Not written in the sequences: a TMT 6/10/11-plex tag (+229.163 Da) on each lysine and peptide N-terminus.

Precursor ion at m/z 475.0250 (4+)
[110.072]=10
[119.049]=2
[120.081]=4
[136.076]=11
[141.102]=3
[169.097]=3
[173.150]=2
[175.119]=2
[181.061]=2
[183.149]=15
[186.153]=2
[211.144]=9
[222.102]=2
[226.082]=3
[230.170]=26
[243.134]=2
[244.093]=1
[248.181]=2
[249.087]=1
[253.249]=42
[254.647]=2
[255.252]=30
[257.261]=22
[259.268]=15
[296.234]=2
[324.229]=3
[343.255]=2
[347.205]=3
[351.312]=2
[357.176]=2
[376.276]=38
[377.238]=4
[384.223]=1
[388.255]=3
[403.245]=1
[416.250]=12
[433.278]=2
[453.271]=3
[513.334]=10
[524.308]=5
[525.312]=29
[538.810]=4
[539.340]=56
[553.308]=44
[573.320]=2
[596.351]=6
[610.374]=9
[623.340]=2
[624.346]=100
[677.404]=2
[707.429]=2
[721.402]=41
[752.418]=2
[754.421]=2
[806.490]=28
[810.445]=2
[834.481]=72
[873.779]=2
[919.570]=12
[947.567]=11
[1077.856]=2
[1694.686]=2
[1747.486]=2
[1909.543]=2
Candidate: WHAPLIENPAYK
Estimated confidence: secure, 99%
Monoisotopic mass: 1896.0663 Da | Precursor mass error: +2.4 ppm | Intensity explained: 75% | Bonds covered: 11 of 11 | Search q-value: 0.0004 | Source protein: Calnexin homolog (KIW84_071049, A0A9D4ZT44) | Location: 336-347 | Organism: Pisum sativum | Neutral mass: 1896.071 Da | Order taken from the database: none
Peak annotations:
[110.072]=10 [immonium H]
[119.049]=2 [unknown]
[120.081]=4 [unknown]
[136.076]=11 [immonium Y]
[141.102]=3 [internal AP-CO]
[169.097]=3 [internal AP]
[173.150]=2 [unknown]
[175.119]=2 [unknown]
[181.061]=2 [unknown]
[183.149]=15 [internal PL-CO]
[186.153]=2 [unknown]
[211.144]=9 [internal PL]
[222.102]=2 [unknown]
[226.082]=3 [internal EN-H2O]
[230.170]=26 [cleaved tag]
[243.134]=2 [internal IE]
[244.093]=1 [internal EN]
[248.181]=2 [unknown]
[249.087]=1 [unknown]
[253.249]=42 [unknown]
[254.647]=2 [unknown]
[255.252]=30 [unknown]
[257.261]=22 [unknown]
[259.268]=15 [unknown]
[296.234]=2 [unknown]
[324.229]=3 [internal PLI]
[343.255]=2 [unknown]
[347.205]=3 [unknown]
[351.312]=2 [unknown]
[357.176]=2 [internal IEN]
[376.276]=38 [y1]
[377.238]=4 [unknown]
[384.223]=1 [unknown]
[388.255]=3 [a1]
[403.245]=1 [unknown]
[416.250]=12 [b1]
[433.278]=2 [unknown]
[453.271]=3 [internal PLIE]
[513.334]=10 [unknown]
[524.308]=5 [unknown]
[525.312]=29 [a2]
[538.810]=4 [b7++]
[539.340]=56 [y2]
[553.308]=44 [b2]
[573.320]=2 [unknown]
[596.351]=6 [a3]
[610.374]=9 [y3]
[623.340]=2 [unknown]
[624.346]=100 [b3]
[677.404]=2 [unknown]
[707.429]=2 [y4]
[721.402]=41 [b4]
[752.418]=2 [unknown]
[754.421]=2 [unknown]
[806.490]=28 [a5]
[810.445]=2 [unknown]
[834.481]=72 [b5]
[873.779]=2 [unknown]
[919.570]=12 [a6]
[947.567]=11 [b6]
[1077.856]=2 [unknown]
[1694.686]=2 [unknown]
[1747.486]=2 [unknown]
[1909.543]=2 [unknown]

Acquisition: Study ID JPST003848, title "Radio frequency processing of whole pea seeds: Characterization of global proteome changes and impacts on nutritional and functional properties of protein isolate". Species: Lathyrus oleraceus subsp. oleraceus. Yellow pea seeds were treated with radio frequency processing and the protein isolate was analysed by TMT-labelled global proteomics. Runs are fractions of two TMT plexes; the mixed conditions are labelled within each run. Sample details: material: seed protein isolate. The sample was digested using trypsin. Instrument | Q Exactive.